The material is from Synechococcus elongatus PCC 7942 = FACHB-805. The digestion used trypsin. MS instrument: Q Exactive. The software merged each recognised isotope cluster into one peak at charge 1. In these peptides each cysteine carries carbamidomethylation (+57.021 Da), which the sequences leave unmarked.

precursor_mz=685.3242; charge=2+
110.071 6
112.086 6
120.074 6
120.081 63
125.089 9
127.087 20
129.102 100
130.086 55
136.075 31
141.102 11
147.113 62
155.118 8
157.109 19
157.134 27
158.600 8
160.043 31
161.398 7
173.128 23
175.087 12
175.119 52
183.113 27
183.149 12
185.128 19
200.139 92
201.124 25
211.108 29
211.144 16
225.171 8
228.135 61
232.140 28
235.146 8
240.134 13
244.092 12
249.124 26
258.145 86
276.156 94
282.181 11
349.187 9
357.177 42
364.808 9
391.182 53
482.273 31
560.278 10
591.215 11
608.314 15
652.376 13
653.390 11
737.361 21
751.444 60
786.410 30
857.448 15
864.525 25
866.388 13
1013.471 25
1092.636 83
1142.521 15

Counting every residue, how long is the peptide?
It has 11 residues.

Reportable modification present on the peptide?
No, none.

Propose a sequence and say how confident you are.
1. NLEFEEAAQYR (secure)

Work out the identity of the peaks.
175.119 is y1; 608.314 is y5; 737.361 is y6; 866.388 is y7; 1013.471 is y8; 1142.521 is y9; 228.135 is b2; 357.177 is b3; 157.109 is y1-H2O; 211.108 is b2-NH3; 200.139 is a2; 112.086 is Imm-R-NH3; 120.081 is Imm-F; 136.075 is Imm-Y